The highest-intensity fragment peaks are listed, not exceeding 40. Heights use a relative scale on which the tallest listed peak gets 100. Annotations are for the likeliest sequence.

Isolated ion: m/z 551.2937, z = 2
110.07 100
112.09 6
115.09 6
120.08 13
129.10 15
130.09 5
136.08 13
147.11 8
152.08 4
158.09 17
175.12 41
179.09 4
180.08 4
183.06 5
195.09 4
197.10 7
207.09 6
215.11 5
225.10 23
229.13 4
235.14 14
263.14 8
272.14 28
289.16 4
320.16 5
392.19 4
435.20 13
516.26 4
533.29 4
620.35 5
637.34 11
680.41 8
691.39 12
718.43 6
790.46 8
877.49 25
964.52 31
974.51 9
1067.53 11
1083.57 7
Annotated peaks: 175.12 y(1); 620.35 y(5); 691.39 y(6); 790.46 y(7); 877.49 y(8); 964.52 y(9); 225.10 b(2); 158.09 y(1)-NH3; 229.13 y(2)-NH3; 207.09 b(2)-H2O; 197.10 a(2); 110.07 imm(H); 112.09 imm(R-NH3); 120.08 imm(F)
Possible sequences: {"HSSVAFINAR": 0.99}
Theoretical neutral mass: 1100.5727 Da | Precursor mass error: +0.1 ppm | Backbone bonds with an ion: 6 of 9 | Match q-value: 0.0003 | Residues the ladder does not order: F6-A9

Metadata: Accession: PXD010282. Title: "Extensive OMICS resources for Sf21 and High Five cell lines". The study's record names Spodoptera frugiperda and Trichoplusia ni. Experimental condition: strain: Sf21; material: cells; extract: tryptic peptides, high pH reversed-phase prefractionated; method: MaxQuant Andromeda peak list, HCD FTMS. Proteolysis: trypsin. The software merged each recognised isotope cluster into one peak at charge 1.